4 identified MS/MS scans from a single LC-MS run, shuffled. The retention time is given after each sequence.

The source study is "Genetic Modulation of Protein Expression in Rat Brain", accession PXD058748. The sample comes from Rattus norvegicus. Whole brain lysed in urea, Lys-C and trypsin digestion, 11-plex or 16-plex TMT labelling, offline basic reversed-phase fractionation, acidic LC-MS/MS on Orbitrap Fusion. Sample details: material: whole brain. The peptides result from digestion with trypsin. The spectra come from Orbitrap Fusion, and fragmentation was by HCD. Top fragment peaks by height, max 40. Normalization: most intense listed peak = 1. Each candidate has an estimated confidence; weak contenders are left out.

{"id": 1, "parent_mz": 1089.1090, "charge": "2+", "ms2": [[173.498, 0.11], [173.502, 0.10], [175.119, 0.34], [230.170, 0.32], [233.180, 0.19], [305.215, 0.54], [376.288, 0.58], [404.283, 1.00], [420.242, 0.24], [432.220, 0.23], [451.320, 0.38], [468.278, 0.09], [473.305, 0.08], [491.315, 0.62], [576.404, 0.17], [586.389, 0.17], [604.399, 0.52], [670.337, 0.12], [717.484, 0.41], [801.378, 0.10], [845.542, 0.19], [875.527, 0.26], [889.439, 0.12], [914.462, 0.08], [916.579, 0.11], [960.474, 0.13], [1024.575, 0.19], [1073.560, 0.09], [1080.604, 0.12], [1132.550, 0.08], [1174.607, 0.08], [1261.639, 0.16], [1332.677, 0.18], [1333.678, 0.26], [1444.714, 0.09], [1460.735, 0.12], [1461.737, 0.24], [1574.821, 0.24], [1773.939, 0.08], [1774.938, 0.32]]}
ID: (+304.21)-VSLLQASTLASQLEQER
Assignment confidence: very strong, 99%
Competing matches: none
Peak identities: 175.119 -> y1; 432.220 -> y3; 889.439 -> y7; 960.474 -> y8; 1073.560 -> y9; 1174.607 -> y10; 1261.639 -> y11; 1332.677 -> y12; 1460.735 -> y13; 1773.939 -> y16; 404.283 -> b1; 491.315 -> b2; 604.399 -> b3; 717.484 -> b4; 845.542 -> b5; 916.579 -> b6; 473.305 -> b2-H2O; 586.389 -> b3-H2O; 376.288 -> a1; 576.404 -> a3; 1080.604 -> precursor-NH3^2; 305.215 -> cleaved tag; 1333.678 -> y12 iso1
Elution time: 90.8 minutes

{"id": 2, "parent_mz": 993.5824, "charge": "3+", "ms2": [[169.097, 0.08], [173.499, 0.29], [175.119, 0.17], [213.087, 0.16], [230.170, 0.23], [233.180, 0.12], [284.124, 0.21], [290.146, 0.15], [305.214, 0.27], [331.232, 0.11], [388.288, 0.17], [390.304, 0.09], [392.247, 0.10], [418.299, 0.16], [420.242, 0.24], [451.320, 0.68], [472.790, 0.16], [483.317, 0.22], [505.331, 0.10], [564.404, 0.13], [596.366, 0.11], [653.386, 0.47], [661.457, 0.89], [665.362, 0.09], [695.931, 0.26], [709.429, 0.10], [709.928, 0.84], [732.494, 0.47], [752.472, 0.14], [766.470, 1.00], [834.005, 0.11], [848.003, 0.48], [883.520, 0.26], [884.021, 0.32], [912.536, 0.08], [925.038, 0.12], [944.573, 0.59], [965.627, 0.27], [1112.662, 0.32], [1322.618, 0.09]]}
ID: (+304.21)-DLK(+304.21)PENLLYATPAPDAPLK(+304.21)
Assignment confidence: very strong, 99%
Competing matches: none
Peak identities: 451.320 -> y1; 564.404 -> y2; 661.457 -> y3; 331.232 -> y3^2; 732.494 -> y4; 944.573 -> y6; 472.790 -> y6^2; 1112.662 -> y8; 420.242 -> b1; 965.627 -> b3; 483.317 -> b3^2; 596.366 -> b5^2; 653.386 -> b6^2; 709.928 -> b7^2; 766.470 -> b8^2; 848.003 -> b9^2; 883.520 -> b10^2; 925.038 -> b11-H2O^2; 392.247 -> a1; 505.331 -> a2; 169.097 -> int(PA); 213.087 -> int(PD); 284.124 -> int(APD); 305.214 -> cleaved tag; 884.021 -> b10^2 iso1
Elution time: 83.0 minutes

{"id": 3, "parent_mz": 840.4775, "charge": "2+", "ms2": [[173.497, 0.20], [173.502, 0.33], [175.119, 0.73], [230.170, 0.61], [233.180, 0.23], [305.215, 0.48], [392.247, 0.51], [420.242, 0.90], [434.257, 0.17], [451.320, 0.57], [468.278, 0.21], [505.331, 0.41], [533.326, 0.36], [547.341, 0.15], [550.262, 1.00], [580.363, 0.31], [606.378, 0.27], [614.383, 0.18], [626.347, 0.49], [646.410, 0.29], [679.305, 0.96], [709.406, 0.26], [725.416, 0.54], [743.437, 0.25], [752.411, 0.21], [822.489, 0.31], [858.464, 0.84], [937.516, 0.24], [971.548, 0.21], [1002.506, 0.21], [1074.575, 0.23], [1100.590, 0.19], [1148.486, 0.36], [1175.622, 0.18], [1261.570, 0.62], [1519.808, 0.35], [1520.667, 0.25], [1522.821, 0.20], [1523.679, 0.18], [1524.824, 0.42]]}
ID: (+304.21)-SITHDIEEK(+304.21)
Assignment confidence: very strong, 99%
Competing matches: none
Peak identities: 451.320 -> y1; 580.363 -> y2; 709.406 -> y3; 822.489 -> y4; 937.516 -> y5; 1074.575 -> y6; 1175.622 -> y7; 392.247 -> b1; 505.331 -> b2; 606.378 -> b3; 743.437 -> b4; 858.464 -> b5; 971.548 -> b6; 1100.590 -> b7; 305.215 -> cleaved tag
Elution time: 31.6 minutes

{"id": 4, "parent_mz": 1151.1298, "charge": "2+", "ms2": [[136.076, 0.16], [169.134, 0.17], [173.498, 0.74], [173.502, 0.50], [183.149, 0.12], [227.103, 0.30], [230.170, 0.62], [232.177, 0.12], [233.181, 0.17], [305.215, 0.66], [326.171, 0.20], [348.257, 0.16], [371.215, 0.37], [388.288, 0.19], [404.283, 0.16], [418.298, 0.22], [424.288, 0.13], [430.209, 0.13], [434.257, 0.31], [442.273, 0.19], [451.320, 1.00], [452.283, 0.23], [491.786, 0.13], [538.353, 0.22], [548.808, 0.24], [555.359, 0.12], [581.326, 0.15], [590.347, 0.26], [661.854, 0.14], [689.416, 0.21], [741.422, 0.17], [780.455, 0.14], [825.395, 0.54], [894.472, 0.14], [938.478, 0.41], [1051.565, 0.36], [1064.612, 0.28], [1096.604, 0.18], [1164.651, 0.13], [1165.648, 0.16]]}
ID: (+304.21)-FEEDLLLLEDQNSK(+304.21)
Assignment confidence: very strong, 99%
Competing matches: none
Peak identities: 451.320 -> y1; 538.353 -> y2; 780.455 -> y4; 452.283 -> b1; 581.326 -> b2; 825.395 -> b4; 938.478 -> b5; 1051.565 -> b6; 1164.651 -> b7; 424.288 -> a1; 305.215 -> cleaved tag; 1165.648 -> b7 iso1
Elution time: 91.8 minutes